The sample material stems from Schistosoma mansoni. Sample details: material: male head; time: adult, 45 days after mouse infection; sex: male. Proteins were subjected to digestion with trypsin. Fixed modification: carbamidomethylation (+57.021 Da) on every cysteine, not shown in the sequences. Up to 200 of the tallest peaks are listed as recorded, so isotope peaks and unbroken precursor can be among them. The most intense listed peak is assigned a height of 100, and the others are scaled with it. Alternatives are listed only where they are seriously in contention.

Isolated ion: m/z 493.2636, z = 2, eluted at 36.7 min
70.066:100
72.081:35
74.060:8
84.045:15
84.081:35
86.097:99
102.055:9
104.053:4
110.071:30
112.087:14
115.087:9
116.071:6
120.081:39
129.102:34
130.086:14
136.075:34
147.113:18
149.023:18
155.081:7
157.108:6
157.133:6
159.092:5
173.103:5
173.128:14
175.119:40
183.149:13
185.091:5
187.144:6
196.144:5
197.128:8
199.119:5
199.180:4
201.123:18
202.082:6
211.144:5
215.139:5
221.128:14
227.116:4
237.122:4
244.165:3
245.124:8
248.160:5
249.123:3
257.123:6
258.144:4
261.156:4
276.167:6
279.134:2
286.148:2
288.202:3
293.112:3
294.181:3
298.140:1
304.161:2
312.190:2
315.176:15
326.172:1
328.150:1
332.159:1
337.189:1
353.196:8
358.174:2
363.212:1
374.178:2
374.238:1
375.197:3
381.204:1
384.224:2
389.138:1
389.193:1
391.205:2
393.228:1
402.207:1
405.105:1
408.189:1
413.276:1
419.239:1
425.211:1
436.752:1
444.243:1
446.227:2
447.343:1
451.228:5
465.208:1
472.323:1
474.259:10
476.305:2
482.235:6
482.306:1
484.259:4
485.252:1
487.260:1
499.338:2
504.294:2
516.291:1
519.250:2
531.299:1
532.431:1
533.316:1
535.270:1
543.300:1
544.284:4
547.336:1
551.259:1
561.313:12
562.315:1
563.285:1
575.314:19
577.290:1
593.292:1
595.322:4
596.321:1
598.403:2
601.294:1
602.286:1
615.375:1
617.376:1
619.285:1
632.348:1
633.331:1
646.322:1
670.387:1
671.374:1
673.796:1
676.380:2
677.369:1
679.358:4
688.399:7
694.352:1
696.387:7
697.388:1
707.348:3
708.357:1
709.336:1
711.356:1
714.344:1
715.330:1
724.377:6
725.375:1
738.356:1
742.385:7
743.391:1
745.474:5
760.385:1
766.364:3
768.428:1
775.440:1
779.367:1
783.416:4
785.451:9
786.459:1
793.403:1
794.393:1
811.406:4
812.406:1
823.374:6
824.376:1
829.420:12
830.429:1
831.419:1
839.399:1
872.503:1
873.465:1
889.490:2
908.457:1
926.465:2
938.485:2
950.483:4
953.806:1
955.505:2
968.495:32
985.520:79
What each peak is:
mz,ion
175.119,y1 +R
425.211,y3 +YS
482.235,y4 +G
595.322,y5 +L
742.385,y6 +F
829.420,y7 +S
391.205,b3 +RSF
504.294,b4 +L
561.313,b5 +G
724.377,b6 +Y
811.406,b7 +S
157.108,y1-H2O
245.124,y2-NH3
408.189,y3-NH3
465.208,y4-NH3
227.116,b2-NH3
374.178,b3-NH3
487.260,b4-NH3
543.300,b5-H2O
544.284,b5-NH3
707.348,b6-NH3
793.403,b7-H2O
363.212,a3
533.316,a5
696.387,a6
783.416,a7
484.259,precursor-H2O^2
985.520,precursor
86.097,imm L/I
112.087,imm R-NH3
120.081,imm F
136.075,imm Y
562.315,b5 13C
596.321,y5 13C
697.388,a6 13C
708.357,b6-NH3 13C
725.375,b6 13C
743.391,y6 13C
812.406,b7 13C
830.429,y7 13C
Proposed peptide: RSFLGYSR
ID confidence: 99%
PTMs: none
Elemental formula: C44H68N14O12
Calculated mass: 984.5141 Da
Precursor error: -1.5 ppm
Share of listed intensity explained: 37%
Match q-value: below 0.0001
Source protein: ATP synthase subunit g (G4V9I3)
Precursor neutral mass: 984.513 Da
Order taken from the database: none